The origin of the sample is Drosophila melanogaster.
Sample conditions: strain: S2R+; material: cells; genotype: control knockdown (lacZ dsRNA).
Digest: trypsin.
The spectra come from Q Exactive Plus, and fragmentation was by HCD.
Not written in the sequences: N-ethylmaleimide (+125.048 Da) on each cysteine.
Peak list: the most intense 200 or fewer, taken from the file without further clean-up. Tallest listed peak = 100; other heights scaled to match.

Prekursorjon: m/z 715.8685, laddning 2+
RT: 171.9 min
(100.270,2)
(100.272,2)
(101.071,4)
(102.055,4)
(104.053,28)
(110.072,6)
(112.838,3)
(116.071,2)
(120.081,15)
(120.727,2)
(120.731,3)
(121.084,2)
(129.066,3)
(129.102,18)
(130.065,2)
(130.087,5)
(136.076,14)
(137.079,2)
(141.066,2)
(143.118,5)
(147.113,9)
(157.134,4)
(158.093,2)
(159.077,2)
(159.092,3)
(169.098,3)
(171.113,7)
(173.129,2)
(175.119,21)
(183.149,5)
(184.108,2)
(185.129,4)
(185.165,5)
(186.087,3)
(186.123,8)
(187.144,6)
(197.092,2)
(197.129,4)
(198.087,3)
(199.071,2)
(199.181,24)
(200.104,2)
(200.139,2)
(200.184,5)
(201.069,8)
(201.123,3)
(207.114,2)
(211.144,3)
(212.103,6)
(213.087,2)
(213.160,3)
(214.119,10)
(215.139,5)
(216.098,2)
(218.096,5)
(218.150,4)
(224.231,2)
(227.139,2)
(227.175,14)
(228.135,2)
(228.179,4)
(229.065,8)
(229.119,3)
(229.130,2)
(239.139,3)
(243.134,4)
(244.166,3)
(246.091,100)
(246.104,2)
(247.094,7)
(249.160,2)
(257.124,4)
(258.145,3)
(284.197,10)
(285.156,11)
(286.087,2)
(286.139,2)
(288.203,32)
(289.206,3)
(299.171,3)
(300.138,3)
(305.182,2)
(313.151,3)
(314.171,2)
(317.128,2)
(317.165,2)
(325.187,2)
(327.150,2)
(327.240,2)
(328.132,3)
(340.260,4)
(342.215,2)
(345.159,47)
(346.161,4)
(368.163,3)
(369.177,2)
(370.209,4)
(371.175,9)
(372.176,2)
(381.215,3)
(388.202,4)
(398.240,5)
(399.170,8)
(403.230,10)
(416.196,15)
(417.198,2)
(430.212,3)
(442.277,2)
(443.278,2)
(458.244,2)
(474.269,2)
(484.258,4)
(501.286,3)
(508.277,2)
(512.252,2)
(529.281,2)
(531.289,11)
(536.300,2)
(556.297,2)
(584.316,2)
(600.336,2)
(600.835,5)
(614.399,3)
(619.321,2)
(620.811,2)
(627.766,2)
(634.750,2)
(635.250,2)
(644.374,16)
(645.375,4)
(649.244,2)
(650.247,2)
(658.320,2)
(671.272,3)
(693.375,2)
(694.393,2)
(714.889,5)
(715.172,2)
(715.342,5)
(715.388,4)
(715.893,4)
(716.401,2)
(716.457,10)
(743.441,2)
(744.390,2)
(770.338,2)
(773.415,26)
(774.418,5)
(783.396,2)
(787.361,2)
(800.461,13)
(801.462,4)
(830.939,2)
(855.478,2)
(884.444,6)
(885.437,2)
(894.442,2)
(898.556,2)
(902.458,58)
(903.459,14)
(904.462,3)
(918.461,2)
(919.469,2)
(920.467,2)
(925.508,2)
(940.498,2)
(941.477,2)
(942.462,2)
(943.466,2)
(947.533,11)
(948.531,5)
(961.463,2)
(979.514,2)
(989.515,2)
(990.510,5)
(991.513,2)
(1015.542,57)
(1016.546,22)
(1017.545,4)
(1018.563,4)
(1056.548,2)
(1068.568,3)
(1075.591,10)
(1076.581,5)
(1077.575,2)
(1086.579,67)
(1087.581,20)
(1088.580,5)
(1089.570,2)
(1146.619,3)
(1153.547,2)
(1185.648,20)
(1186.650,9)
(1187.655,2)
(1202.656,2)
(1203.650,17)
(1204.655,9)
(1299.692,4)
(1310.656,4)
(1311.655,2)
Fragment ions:
175.119	y1
288.203	y2
403.230	y3
531.289	y4
644.374	y5
773.415	y6
902.458	y7
1015.542	y8
508.277	y8²⁺
1086.579	y9
1185.648	y10
1299.692	y11
246.091	b2
345.159	b3
416.196	b4
529.281	b5
658.320	b6
787.361	b7
158.093	y1-NH3
884.444	y7-H2O
1068.568	y9-H2O
229.065	b2-NH3
327.150	b3-H2O
328.132	b3-NH3
399.170	b4-NH3
512.252	b5-NH3
770.338	b7-NH3
218.096	a2
317.165	a3
388.202	a4
501.286	a5
143.118	internal-VA-CO
157.134	internal-AL-CO
171.113	internal-VA
185.129	internal-AL
186.123	internal-NV-CO
201.123	internal-DL-CO
214.119	internal-NV
215.139	internal-LE-CO
229.119	internal-DL
243.134	internal-LE
285.156	internal-NVA
314.171	internal-ALE
372.176	internal-LEE
398.240	internal-NVAL
101.071	immonium Q
102.055	immonium E
104.053	immonium M
247.094	b2 iso1
289.206	y2 iso1
346.161	b3 iso1
417.198	b4 iso1
645.375	y5 iso1
774.418	y6 iso1
903.459	y7 iso1
904.462	y7 iso2
1016.546	y8 iso1
1017.545	y8 iso2
1087.581	y9 iso1
1088.580	y9 iso2
1186.650	y10 iso1
1187.655	y10 iso2
Candidate: MNVALEELQDLR (0.99)
Chemical formula: C60H103N17O21S
Intensity explained: 59%
Backbone bonds with an ion: 11 of 11
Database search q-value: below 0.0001
Neutral mass: 1429.722 Da
Order not fixed by the main ion series: none
Likely interfering peptide: LIGAGAFGEVQLVR, charge 2, m/z 715.41; its peaks: b2 227.175, b3 284.197, y5 614.399, y6 743.441, y7 800.461, y8 947.533, y9 1018.563, y10 1075.591, y12 1203.650